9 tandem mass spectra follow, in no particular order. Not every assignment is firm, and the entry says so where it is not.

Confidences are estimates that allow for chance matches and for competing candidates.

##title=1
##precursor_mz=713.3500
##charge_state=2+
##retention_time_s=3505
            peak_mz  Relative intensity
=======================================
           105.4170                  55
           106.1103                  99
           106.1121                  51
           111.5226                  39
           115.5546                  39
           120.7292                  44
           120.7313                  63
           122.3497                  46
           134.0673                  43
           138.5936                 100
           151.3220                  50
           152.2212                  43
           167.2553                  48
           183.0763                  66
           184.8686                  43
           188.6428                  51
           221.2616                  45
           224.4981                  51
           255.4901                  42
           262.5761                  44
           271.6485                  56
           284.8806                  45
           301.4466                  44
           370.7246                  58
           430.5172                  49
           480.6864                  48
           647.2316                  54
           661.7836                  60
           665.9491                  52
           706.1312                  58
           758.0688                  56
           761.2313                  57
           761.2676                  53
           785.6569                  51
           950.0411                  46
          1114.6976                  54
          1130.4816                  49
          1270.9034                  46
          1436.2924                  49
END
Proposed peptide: unassigned
Neutral mass: 1424.685 Da

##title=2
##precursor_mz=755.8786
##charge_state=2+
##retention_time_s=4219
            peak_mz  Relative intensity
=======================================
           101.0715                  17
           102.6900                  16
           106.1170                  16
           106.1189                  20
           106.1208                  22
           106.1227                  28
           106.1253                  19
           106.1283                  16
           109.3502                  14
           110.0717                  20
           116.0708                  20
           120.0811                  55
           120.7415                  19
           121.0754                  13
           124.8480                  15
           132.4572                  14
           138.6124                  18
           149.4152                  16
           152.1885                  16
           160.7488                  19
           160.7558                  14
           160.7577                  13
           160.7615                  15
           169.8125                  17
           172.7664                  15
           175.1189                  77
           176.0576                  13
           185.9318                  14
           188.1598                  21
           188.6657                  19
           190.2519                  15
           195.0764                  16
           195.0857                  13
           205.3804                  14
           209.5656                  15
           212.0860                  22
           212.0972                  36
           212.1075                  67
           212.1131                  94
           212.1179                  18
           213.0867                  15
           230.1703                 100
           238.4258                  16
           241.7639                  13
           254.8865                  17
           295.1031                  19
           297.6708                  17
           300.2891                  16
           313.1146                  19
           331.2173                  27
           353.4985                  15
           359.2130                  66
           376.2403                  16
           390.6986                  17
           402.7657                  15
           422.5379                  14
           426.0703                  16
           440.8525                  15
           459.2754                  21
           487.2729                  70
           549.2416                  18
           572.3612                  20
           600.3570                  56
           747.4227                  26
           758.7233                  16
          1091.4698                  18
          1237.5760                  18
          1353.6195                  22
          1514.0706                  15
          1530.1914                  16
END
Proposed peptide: [TMT6plex]-EQLFQSNMER (prob. 70%)
Neutral mass: 1509.743 Da
Explained peaks: 101.0715 imm(Q) | 120.0811 imm(F) | 175.1189 y1 | 230.1703 tag ion | 331.2173 a1 | 359.2130 b1 | 459.2754 a2 | 487.2729 b2 | 549.2416 y4 | 572.3612 a3 | 600.3570 b3 | 747.4227 b4

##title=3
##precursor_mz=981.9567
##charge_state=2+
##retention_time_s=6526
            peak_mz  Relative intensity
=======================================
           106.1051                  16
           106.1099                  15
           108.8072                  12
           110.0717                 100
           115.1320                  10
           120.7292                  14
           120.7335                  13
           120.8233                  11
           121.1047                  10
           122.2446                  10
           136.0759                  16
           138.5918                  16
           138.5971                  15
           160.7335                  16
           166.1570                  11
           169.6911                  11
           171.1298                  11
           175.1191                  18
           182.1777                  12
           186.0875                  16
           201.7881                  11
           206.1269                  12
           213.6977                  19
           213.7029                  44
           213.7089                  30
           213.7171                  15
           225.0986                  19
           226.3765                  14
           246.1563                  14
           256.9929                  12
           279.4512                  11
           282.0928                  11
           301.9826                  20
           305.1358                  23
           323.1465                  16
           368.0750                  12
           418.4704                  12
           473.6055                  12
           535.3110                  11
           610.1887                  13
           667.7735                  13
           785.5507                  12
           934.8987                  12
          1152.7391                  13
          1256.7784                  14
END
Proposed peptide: no reliable match
Neutral mass: 1961.899 Da

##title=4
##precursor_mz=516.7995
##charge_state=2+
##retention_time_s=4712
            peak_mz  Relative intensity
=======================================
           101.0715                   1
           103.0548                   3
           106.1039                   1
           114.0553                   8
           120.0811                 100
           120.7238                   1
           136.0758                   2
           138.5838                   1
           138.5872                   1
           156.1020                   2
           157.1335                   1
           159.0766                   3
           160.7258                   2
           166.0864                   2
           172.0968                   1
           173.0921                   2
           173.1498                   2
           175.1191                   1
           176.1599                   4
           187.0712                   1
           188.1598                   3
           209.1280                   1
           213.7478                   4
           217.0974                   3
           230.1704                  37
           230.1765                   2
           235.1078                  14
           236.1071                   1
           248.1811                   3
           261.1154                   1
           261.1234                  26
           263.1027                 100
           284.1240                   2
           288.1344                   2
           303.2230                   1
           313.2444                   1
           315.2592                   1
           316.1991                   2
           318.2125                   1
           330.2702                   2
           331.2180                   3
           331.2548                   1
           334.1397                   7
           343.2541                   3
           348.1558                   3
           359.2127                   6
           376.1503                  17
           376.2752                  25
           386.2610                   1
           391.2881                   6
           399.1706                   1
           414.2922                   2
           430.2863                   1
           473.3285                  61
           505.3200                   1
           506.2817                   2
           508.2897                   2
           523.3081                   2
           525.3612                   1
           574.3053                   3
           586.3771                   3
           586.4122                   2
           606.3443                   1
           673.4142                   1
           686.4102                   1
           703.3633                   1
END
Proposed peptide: [Acetyl]-AFDAIPK[TMT6plex] (prob. 70%)
Neutral mass: 1031.584 Da
Explained peaks: 114.0553 b1 | 120.0811 imm(F) | 159.0766 internal DA-CO | 187.0712 internal DA | 230.1704 tag ion | 235.1078 internal FD-CO | 261.1234 b2 | 263.1027 internal FD | 334.1397 internal FDA | 348.1558 a3 | 376.1503 b3 | 376.2752 y1 | 473.3285 y2 | 508.2897 prec-NH3++ | 586.4122 y3

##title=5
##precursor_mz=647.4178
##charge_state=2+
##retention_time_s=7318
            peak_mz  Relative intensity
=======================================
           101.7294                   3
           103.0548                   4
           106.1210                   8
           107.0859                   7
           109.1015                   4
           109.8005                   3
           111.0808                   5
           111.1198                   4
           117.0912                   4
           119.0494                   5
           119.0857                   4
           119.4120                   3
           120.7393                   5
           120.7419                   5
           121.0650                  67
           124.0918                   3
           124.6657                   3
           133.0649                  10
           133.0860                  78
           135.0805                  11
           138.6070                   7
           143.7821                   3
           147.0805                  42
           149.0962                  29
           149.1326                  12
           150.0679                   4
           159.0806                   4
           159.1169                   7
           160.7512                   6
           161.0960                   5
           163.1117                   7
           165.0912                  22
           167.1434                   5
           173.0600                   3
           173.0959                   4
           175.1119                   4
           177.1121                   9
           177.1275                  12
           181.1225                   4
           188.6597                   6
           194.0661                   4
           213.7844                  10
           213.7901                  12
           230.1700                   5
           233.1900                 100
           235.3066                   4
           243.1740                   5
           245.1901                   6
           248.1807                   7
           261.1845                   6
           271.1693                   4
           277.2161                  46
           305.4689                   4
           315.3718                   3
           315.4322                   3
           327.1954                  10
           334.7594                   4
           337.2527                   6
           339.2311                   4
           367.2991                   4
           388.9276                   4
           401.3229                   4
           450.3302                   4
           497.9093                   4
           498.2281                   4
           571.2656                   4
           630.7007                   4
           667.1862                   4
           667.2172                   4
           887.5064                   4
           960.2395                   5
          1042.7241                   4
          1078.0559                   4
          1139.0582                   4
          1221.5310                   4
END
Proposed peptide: unknown
Neutral mass: 1292.821 Da

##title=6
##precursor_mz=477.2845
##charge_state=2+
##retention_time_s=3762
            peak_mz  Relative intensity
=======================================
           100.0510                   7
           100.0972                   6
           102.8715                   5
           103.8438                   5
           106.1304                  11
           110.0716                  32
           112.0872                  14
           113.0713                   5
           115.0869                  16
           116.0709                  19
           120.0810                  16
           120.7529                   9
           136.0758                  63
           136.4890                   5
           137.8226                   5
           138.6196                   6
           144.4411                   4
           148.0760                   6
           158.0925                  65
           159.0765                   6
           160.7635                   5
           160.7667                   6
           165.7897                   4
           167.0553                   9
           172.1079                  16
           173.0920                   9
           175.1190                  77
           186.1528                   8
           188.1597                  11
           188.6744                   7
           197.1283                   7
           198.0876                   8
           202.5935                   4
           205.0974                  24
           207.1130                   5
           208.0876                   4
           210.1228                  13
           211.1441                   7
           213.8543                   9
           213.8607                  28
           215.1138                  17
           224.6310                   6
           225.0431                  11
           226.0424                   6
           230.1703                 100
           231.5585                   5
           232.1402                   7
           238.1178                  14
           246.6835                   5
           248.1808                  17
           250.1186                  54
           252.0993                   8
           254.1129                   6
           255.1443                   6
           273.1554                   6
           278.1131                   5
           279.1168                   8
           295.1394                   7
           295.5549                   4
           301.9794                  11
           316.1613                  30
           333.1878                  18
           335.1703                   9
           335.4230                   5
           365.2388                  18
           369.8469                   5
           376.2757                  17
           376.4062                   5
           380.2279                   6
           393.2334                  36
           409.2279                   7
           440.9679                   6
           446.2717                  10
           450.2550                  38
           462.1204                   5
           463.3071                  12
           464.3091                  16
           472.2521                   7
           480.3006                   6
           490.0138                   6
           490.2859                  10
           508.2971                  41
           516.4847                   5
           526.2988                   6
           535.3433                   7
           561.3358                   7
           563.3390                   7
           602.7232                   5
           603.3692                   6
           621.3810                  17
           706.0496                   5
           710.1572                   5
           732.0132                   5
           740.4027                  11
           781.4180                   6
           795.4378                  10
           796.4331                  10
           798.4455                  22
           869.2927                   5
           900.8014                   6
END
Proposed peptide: unidentified
Neutral mass: 952.554 Da

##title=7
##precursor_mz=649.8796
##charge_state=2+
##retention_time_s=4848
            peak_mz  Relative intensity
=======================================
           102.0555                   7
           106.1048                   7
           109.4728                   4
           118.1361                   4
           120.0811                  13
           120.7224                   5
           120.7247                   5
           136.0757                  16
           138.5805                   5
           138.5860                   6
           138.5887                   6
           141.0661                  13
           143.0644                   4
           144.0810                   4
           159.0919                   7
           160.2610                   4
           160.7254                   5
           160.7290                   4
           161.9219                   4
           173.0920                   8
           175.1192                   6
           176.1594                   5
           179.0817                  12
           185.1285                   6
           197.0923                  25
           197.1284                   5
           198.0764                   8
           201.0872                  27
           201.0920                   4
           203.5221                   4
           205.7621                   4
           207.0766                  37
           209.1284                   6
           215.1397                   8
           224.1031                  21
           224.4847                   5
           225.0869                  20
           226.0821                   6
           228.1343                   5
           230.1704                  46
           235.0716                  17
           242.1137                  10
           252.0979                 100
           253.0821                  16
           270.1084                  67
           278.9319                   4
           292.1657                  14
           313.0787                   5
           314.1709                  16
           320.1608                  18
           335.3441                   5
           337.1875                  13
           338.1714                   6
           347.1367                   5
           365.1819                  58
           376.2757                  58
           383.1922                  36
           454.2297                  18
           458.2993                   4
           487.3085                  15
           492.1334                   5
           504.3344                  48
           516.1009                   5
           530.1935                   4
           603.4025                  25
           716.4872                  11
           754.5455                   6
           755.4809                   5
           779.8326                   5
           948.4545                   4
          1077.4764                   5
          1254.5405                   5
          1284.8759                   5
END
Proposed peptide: unidentified
Neutral mass: 1297.745 Da

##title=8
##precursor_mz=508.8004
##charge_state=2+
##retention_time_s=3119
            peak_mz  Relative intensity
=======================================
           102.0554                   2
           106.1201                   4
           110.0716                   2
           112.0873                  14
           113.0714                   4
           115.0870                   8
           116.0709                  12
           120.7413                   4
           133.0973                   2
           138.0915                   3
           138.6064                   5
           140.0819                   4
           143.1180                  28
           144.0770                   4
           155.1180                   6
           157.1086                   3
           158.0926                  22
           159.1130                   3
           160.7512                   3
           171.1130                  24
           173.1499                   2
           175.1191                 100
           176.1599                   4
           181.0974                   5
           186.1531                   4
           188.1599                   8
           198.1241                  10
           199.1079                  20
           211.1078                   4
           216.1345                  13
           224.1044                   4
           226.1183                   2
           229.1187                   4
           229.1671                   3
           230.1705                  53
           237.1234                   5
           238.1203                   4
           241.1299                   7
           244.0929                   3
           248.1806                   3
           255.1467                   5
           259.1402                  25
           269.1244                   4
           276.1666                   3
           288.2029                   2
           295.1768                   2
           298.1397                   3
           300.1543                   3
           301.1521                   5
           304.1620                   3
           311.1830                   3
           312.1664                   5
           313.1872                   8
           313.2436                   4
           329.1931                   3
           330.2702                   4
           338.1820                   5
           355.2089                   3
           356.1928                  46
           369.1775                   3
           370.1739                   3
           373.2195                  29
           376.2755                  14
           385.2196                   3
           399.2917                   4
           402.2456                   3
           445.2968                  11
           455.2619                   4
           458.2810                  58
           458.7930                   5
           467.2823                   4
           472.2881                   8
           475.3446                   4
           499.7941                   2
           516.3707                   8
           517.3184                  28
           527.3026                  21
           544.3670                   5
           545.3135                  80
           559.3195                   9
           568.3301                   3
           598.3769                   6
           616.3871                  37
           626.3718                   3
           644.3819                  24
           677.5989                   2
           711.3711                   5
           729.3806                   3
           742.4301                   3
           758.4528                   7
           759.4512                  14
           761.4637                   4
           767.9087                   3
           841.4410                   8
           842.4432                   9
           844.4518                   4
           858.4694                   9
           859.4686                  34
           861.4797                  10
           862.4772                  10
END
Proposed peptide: unassigned
Neutral mass: 1015.586 Da

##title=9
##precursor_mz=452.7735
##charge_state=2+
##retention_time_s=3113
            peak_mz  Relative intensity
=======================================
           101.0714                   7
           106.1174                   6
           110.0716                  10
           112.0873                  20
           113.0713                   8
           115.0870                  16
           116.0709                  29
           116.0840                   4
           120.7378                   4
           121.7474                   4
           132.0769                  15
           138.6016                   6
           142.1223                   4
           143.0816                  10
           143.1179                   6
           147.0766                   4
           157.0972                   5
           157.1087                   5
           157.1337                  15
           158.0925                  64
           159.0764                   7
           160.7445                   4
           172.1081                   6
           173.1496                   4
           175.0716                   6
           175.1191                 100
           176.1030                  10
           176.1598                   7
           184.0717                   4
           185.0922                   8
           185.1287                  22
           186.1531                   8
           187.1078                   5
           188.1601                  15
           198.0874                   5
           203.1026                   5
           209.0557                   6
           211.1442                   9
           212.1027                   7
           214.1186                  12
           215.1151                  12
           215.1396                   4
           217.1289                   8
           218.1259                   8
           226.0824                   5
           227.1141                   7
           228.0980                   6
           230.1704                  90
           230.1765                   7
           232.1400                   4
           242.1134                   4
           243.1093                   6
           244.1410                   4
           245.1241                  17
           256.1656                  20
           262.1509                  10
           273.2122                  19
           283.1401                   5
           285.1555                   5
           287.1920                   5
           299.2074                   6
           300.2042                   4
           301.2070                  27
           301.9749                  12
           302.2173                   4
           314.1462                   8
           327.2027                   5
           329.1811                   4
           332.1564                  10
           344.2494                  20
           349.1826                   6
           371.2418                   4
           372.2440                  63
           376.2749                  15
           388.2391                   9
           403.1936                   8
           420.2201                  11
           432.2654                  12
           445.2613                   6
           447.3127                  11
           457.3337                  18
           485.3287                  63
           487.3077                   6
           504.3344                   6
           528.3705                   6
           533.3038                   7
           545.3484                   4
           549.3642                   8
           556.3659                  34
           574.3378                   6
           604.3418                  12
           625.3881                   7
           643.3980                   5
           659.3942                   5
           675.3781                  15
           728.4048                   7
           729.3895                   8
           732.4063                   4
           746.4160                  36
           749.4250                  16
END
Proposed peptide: [TMT6plex]-AALASSR (prob. 90%)
Calculated monoisotopic mass: 903.5341 Da
Neutral mass: 903.532 Da
Explained peaks: 112.0873 imm(R-NH3) | 147.0766 internal SS-CO | 157.1087 y1-H2O | 157.1337 internal AL-CO | 158.0925 y1-NH3 | 159.0764 internal AS | 175.0716 internal SS | 175.1191 y1 | 185.1287 internal AL | 230.1704 tag ion | 244.1410 y2-H2O | 245.1241 y2-NH3 | 256.1656 internal ALA | 262.1509 y2 | 273.2122 a1 | 301.2070 b1 | 332.1564 y3-NH3 | 344.2494 a2 | 349.1826 y3 | 372.2440 b2 | 403.1936 y4-NH3 | 420.2201 y4 | 457.3337 a3 | 485.3287 b3 | 528.3705 a4 | 533.3038 y5 | 556.3659 b4 | 604.3418 y6 | 625.3881 b5-H2O | 643.3980 b5

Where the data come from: Organism(s): Drosophila melanogaster. iPOND (isolation of proteins on nascent DNA) coupled to TMT quantitative proteomics was used to identify replication fork-associated proteins in post-MZT Drosophila embryos and cultured S2 cells. EdU pulse-labelled samples were compared with thymidine chase controls across biological replicates multiplexed in one TMT experiment per system. Conditions of this sample: material: whole embryos; time: 3-5 h after egg laying (post-MZT); extract: iPOND streptavidin pull-down of EdU-labelled nascent chromatin; multiplexed conditions: EdU pulse and thymidine chase replicates. Enzyme used for proteolysis: trypsin. The experiment used HCD for fragmentation.